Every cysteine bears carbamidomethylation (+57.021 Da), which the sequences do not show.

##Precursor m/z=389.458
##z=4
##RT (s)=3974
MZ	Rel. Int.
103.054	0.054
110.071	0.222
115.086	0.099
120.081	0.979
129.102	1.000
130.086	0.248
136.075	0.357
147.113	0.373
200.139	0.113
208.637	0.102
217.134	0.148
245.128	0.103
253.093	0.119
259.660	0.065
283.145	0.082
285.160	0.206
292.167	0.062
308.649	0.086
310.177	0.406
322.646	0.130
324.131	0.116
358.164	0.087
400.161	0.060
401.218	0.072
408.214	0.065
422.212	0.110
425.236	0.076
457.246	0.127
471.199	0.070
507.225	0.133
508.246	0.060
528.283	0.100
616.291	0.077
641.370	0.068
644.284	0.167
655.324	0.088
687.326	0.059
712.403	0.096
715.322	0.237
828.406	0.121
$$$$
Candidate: AKPFFDHALAFYK
Confidence in the match: confident, 99%
Close rivals: n/a
Modifications: none
Calculated monoisotopic mass: 1553.8031 Da
Matched intensity: 79%
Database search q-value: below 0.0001
Organism: Toxoplasma gondii
Measured neutral mass: 1553.803 Da
Order not fixed by the main ion series: A1-K2, P3-D6
Ions assigned: 129.10 (y1-H2O), 120.08 (F immonium), 310.18 (y2), 147.11 (y1), 136.08 (Y immonium), 130.09 (y1-NH3), 715.32 (internal PFFDHA), 110.07 (H immonium), 644.28 (internal PFFDH), 217.13 (internal PF-CO), 507.23 (internal PFFD), 457.25 (y3), 253.09 (internal DH), 324.13 (internal DHA), 200.14 (b2), 422.21 (b7^2), 245.13 (internal PF), 528.28 (y4), 712.40 (y6), 425.24 (y7^2), 471.20 (internal FDHA), 641.37 (y5), 292.17 (y2-H2O), 400.16 (internal FDH)

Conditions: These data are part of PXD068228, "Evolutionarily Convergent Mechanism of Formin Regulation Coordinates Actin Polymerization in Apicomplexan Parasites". Source organism: Toxoplasma gondii ME49. Sample details: strain: ME49; extract: in-gel tryptic digest. The digest was prepared with trypsin. Measured on Orbitrap Eclipse.